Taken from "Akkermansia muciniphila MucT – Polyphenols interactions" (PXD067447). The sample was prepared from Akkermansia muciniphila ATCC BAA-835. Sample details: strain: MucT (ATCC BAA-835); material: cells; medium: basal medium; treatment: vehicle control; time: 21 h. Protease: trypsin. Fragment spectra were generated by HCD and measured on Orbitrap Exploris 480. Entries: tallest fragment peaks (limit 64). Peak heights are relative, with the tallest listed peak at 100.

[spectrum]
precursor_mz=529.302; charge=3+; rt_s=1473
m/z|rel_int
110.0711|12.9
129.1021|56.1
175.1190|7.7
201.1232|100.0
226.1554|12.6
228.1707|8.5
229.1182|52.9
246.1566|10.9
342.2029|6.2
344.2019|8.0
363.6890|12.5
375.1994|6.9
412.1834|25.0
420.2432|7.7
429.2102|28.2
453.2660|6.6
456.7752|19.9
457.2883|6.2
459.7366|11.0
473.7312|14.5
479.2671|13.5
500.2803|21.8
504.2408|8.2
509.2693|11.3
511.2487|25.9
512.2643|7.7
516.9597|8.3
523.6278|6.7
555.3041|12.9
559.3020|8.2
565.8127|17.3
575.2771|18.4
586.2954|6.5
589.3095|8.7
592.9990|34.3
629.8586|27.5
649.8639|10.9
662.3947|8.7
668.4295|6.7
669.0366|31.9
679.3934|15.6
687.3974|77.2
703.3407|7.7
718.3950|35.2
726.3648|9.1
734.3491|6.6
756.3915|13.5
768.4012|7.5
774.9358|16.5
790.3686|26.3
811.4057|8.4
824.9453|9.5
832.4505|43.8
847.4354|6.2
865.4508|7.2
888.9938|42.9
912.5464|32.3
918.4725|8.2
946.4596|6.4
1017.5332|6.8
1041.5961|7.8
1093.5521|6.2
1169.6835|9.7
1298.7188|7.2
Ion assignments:
175.1190,y1
201.1232,a2
229.1182,b2
246.1566,y2
375.1994,y3
420.2432,y11^3
453.2660,y12^3
459.7366,y8^2
504.2408,y4
509.2693,y9^2
523.6278,prec-NH3^3
565.8127,y10^2
575.2771,y5
629.8586,y11^2
668.4295,b6
679.3934,y12^2
703.3407,y6
790.3686,y7
918.4725,y8
1017.5332,y9
Assignment: DLVKLVKSQAEEAR [0.99]
Molecular formula: C68H120N20O23
Calculated mass: 1584.8835 Da
Matched intensity: 32%
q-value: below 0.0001
From protein: Ribosome-recycling factor (frr, B2UKL9)
Protein positions: 115-128
Measured neutral mass: 1584.884 Da
Order not fixed by the main ion series: D1-L2
Probable co-eluting peptide: KGENVIDILDLHEKEPKPVRGMK/5 at m/z 529.90, with b4 429.2102, y6 687.3974, b7 756.3915, y8 912.5464, y10 1169.6835, y11 1298.7188